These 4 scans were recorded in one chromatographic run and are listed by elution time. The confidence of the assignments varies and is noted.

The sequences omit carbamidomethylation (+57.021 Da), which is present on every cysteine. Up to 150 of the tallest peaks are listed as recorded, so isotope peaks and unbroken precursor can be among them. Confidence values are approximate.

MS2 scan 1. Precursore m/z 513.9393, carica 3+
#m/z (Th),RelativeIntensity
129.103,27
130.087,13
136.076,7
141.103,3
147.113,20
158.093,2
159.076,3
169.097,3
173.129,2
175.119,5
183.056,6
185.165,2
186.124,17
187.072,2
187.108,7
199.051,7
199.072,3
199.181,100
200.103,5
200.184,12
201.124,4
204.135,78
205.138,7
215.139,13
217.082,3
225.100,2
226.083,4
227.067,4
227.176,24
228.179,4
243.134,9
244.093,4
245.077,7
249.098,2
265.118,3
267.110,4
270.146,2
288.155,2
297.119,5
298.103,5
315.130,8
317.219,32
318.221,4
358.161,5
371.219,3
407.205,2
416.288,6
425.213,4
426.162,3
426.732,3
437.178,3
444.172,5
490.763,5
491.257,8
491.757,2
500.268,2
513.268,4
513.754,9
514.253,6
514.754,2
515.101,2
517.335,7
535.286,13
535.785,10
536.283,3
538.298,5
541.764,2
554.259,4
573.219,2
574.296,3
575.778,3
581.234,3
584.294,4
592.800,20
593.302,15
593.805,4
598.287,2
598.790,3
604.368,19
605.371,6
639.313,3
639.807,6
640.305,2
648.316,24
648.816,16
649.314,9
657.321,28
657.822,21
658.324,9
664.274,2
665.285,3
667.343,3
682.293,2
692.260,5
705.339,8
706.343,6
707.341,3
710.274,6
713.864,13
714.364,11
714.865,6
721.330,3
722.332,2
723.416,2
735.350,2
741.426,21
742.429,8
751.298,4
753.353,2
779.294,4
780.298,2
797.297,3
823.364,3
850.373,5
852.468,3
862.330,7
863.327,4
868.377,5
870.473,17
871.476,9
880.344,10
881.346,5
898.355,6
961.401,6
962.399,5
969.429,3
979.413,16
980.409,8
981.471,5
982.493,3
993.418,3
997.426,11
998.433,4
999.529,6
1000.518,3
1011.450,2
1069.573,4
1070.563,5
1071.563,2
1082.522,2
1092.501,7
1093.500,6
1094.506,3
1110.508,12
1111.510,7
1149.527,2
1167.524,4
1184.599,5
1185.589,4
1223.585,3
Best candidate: LLEN[+0.9840]AQEHSTVIGK (0.80); alternatively LLENAQ[+0.9840]EHSTVIGK (0.15)
The site of the modification is ambiguous.
From protein: Gap junction alpha-3 protein (GJA3, Q9Y6H8); Location: 10-23
Interpreted peaks, assuming the first: 129.10: y1-H2O | 130.09: y1-NH3 | 147.11: y1 | 159.08: int. N[+0.9840]A-CO | 173.13: int. TV-CO | 186.12: y2-H2O | 187.07: int. N[+0.9840]A | 187.11: y2-NH3 | 199.18: a2 | 200.10: int. AQ | 200.18: a2 13C | 201.12: int. TV | 204.14: y2 | 205.14: y2 13C | 215.14: int. LE-CO | 217.08: int. EN[+0.9840]-CO | 225.10: int. HS | 227.07: int. EN[+0.9840]-H2O | 227.18: b2 | 228.18: b2 13C | 243.13: int. LE | 245.08: int. EN[+0.9840] | 249.10: int. EH-H2O | 267.11: int. EH | 270.15: int. STV-H2O | 288.16: int. STV | 315.13: int. N[+0.9840]AQ | 317.22: y3 | 318.22: y3 13C | 358.16: int. LEN[+0.9840] | 371.22: y7++ | 416.29: y4 | 425.21: int. HSTV | 426.73: y8-H2O++ | 444.17: int. EN[+0.9840]AQ | 490.76: y9-H2O++ | 491.26: y9-NH3++ | 491.76: y9-NH3++ 13C | 517.34: y5 | 535.29: y10++ | 535.79: y10++ 13C | 536.28: y10++ 13C2 | 592.80: y11++ | 593.30: y11++ 13C | 593.81: y11++ 13C2 | 604.37: y6 | 605.37: y6 13C | 648.32: y12-H2O++ | 648.82: y12-H2O++ 13C | 649.31: y12-H2O++ 13C2 | 657.32: y12++ | 657.82: y12++ 13C | 658.32: y12++ 13C2 | 713.86: y13++ | 714.36: y13++ 13C | 714.87: y13++ 13C2 | 723.42: y7-H2O | 741.43: y7 | 742.43: y7 13C | 870.47: y8 | 871.48: y8 13C | 1069.57: y10 | 1184.60: y11 | 1223.59: b11

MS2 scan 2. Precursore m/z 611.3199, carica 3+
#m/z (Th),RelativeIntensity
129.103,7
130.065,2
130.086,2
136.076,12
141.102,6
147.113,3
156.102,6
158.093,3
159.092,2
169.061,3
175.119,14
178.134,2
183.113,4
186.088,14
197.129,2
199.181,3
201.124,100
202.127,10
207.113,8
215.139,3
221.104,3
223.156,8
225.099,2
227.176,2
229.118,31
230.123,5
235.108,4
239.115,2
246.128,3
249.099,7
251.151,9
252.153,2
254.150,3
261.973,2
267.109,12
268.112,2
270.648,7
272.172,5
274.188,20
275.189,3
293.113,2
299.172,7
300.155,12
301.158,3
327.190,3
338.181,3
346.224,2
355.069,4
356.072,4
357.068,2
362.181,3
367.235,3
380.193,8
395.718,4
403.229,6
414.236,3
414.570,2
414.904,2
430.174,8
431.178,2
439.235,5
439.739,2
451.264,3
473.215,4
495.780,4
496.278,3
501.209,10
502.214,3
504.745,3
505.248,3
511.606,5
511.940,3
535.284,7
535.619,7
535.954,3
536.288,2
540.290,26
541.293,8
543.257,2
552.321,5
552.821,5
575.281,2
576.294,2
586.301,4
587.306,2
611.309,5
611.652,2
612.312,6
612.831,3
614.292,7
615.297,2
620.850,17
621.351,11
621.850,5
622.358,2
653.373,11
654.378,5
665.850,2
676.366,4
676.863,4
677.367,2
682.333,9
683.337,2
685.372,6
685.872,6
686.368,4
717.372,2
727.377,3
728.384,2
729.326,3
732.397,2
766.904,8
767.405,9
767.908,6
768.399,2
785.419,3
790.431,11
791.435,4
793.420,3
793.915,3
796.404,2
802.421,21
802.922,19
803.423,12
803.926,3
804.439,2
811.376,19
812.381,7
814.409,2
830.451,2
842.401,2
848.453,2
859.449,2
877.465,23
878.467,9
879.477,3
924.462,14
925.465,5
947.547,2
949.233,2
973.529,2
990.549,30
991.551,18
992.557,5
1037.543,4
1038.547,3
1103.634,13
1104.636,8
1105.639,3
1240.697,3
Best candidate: N[+0.9840]IAYEHILSHLHEVR (0.98)
Precursor error: +0.1 ppm; From protein: Carbonic anhydrase 14 (CA14, Q9ULX7); Location: 171-185
Interpreted peaks: 136.08: immonium Y | 158.09: y1-NH3 | 175.12: y1 | 199.18: int. IL-CO | 201.12: a2 | 202.13: a2 13C | 207.11: int. AY-CO | 223.16: int. HI-CO | 225.10: int. SH | 227.18: int. IL | 229.12: b2 | 230.12: b2 13C | 235.11: int. AY | 239.12: int. EH-CO | 249.10: int. EH-H2O | 251.15: int. HI | 252.15: int. HI 13C | 267.11: int. EH | 268.11: int. EH 13C | 270.65: y4++ | 274.19: y2 | 275.19: y2 13C | 293.11: int. YE | 300.16: b3 | 301.16: b3 13C | 327.19: y5++ | 338.18: int. LSH | 362.18: int. EHI-H2O | 380.19: int. EHI | 395.72: y6++ | 403.23: y3 | 430.17: int. YEH | 431.18: int. YEH 13C | 439.24: y7++ | 439.74: y7++ 13C | 451.26: int. HILS | 495.78: y8++ | 496.28: y8++ 13C | 501.21: int. AYEH | 502.21: int. AYEH 13C | 511.61: y12+++ | 511.94: y12+++ 13C | 535.28: y13+++ | 535.62: y13+++ 13C | 535.95: y13+++ 13C2 | 536.29: y13+++ 13C3 | 540.29: y4 | 541.29: y4 13C | 543.26: int. YEHI | 552.32: y9++ | 552.82: y9++ 13C | 620.85: y10++ | 621.35: y10++ 13C | 621.85: y10++ 13C2 | 653.37: y5 | 654.38: y5 13C | 676.37: y11-H2O++ | 676.86: y11-NH3++ | 677.37: y11-NH3++ 13C | 685.37: y11++ | 685.87: y11++ 13C | 686.37: y11++ 13C2 | 729.33: b6 | 766.90: y12++ | 767.41: y12++ 13C | 767.91: y12++ 13C2 | 790.43: y6 | 791.44: y6 13C | 793.42: y13-H2O++ | 793.92: y13-H2O++ 13C | 802.42: y13++ | 802.92: y13++ 13C | 803.42: y13++ 13C2 | 803.93: y13++ 13C3 | 814.41: a7 | 842.40: b7 | 859.45: y7-H2O | 877.47: y7 | 878.47: y7 13C | 879.48: y7 13C2 | 973.53: y8-NH3 | 990.55: y8 | 991.55: y8 13C | 992.56: y8 13C2 | 1103.63: y9 | 1104.64: y9 13C | 1105.64: y9 13C2 | 1240.70: y10

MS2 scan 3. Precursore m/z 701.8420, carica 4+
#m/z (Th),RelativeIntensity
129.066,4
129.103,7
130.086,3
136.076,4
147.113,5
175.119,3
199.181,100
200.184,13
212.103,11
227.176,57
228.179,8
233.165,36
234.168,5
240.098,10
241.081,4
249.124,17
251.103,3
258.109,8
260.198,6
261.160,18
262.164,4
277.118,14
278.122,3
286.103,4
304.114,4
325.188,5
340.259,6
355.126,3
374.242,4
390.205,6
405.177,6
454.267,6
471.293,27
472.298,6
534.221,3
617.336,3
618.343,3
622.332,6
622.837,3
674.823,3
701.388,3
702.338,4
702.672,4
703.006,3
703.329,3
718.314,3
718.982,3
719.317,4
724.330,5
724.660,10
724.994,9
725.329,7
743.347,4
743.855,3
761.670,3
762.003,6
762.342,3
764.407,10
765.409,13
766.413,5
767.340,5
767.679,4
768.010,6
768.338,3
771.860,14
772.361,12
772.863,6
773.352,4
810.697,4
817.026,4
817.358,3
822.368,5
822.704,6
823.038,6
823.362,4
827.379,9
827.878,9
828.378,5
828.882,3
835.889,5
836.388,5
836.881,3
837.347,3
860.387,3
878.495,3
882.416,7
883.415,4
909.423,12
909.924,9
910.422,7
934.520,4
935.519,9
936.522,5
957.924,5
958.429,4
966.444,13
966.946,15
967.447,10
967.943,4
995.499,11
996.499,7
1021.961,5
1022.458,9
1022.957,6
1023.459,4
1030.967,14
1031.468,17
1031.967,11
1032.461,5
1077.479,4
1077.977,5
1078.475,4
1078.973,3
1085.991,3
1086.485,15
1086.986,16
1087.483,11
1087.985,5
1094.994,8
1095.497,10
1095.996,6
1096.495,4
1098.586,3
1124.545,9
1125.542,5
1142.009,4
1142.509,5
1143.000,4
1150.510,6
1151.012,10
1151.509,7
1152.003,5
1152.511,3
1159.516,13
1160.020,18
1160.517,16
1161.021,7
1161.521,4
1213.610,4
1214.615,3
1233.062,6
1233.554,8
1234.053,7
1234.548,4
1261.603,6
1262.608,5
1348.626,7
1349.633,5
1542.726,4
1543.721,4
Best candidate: no peptide assigned

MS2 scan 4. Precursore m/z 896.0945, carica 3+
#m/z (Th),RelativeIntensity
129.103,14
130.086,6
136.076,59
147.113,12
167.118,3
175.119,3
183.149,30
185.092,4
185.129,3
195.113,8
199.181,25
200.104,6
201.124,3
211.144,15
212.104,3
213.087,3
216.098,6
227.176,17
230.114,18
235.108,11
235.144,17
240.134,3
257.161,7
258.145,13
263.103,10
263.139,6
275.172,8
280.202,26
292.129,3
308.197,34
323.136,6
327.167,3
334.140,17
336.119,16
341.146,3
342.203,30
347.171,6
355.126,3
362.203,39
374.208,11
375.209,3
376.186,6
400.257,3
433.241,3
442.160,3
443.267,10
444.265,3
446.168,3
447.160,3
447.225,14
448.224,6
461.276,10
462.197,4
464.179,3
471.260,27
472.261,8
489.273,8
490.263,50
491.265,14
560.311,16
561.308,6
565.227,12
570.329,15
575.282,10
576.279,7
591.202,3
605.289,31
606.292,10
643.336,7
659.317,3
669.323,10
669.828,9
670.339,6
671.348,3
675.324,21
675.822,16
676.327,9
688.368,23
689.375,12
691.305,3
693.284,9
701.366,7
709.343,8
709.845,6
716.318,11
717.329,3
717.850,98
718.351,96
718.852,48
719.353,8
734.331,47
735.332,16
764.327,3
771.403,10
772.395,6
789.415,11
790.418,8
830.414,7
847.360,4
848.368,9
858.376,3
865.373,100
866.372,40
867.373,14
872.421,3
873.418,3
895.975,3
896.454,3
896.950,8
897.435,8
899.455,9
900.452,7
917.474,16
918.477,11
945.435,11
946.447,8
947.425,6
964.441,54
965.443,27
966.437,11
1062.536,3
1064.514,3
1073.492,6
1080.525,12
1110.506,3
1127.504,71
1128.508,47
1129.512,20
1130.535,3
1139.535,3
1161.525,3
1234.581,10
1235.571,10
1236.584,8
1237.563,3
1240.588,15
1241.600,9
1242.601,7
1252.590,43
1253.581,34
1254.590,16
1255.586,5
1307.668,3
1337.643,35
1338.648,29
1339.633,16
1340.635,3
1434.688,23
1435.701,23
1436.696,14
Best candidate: LLN[+0.9840]FAQTQYGDPPIYVMEN[+0.9840]GASQK (0.99)
Precursor error: -0.6 ppm; From protein: Lactase-like protein (LCTL, Q6UWM7); Location: 394-417
Interpreted peaks: 129.10: y1-H2O | 130.09: y1-NH3 | 136.08: immonium Y | 147.11: y1 | 167.12: int. PP-CO | 183.15: int. PI-CO | 185.09: int. DP-CO | 195.11: int. PP | 199.18: a2 | 200.10: int. AQ | 211.14: int. PI | 212.10: int. QT-H2O | 213.09: int. DP | 216.10: int. SQ | 227.18: b2 | 230.11: int. QT | 235.11: int. N[+0.9840]F-CO | 235.14: int. YV-CO | 257.16: y2-H2O | 258.15: y2-NH3 | 263.10: int. N[+0.9840]F | 263.14: int. YV | 275.17: y2 | 292.13: int. QY | 308.20: int. PPI | 334.14: int. N[+0.9840]FA | 336.12: int. YGD | 342.20: b3 | 347.17: int. FAQ | 362.20: y3 | 374.21: int. PIY | 375.21: int. PIY 13C | 376.19: int. LN[+0.9840]F | 433.24: y4 | 447.23: int. LN[+0.9840]FA | 448.22: int. LN[+0.9840]FA 13C | 461.28: a4 | 462.20: int. N[+0.9840]FAQ | 464.18: int. QYGD | 471.26: b4-H2O | 472.26: b4-H2O 13C | 489.27: b4 | 490.26: y5 | 491.27: y5 13C | 560.31: b5 | 570.33: int. PPIYV | 605.29: y6 | 606.29: y6 13C | 669.32: y12++ | 669.83: y12++ 13C | 688.37: b6 | 689.38: b6 13C | 701.37: int. PPIYVM | 709.34: y13-NH3++ | 709.85: y13-NH3++ 13C | 716.32: y7-H2O | 717.85: y13++ | 718.35: y13++ 13C | 718.85: y13++ 13C2 | 719.35: y13++ 13C3 | 734.33: y7 | 735.33: y7 13C | 771.40: b7-H2O | 772.40: b7-NH3 | 789.42: b7 | 790.42: b7 13C | 847.36: y8-H2O | 865.37: y8 | 866.37: y8 13C | 867.37: y8 13C2 | 899.46: b8-H2O | 900.45: b8-H2O 13C | 917.47: b8 | 918.48: b8 13C | 964.44: y9 | 965.44: y9 13C | 1062.54: b9-H2O | 1127.50: y10 | 1128.51: y10 13C | 1129.51: y10 13C2 | 1234.58: b11-H2O | 1240.59: y11 | 1241.60: y11 13C | 1242.60: y11 13C2 | 1252.59: b11 | 1337.64: y12 | 1338.65: y12 13C | 1434.69: y13 | 1435.70: y13 13C | 1436.70: y13 13C2

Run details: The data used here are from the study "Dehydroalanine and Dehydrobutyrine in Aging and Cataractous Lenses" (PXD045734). The sample analysed here came from Homo sapiens. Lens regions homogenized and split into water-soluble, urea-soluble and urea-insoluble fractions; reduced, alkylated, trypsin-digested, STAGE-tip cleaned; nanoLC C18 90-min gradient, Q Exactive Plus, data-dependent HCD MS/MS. Enzyme: trypsin. Ion dissociation was performed by HCD.